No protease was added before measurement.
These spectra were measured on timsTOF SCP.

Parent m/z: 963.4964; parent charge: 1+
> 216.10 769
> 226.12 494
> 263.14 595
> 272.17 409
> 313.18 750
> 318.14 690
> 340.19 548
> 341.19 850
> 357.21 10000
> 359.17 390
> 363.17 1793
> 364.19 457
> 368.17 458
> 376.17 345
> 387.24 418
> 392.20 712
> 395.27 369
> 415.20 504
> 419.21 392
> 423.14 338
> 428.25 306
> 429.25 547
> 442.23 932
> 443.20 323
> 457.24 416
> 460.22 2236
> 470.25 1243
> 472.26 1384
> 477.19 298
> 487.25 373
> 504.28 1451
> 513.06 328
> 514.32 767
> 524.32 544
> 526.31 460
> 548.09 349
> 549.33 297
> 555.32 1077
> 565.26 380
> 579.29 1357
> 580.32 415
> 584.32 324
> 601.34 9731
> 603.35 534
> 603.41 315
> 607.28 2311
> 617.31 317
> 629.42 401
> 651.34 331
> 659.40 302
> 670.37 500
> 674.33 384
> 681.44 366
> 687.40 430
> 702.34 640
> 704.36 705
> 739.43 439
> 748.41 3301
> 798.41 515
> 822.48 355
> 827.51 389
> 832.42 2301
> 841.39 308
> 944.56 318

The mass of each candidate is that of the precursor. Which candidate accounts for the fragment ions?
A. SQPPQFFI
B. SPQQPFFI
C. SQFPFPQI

The answer is C, SQFPFPQI. Matches among the b and y ions: 4 for A, 2 for B and 10 for C.

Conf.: high, 99%
Fragment ions: 216.10 = b2, 226.12 = internal PQ, 357.21 = y3, 363.17 = b3, 392.20 = internal FPF, 443.20 = b4-NH3, 460.22 = b4, 470.25 = internal PFPQ, 487.25 = y4-NH3, 504.28 = y4, 579.29 = a5, 584.32 = y5-NH3, 601.34 = y5, 607.28 = b5, 704.36 = b6, 748.41 = y6, 832.42 = b7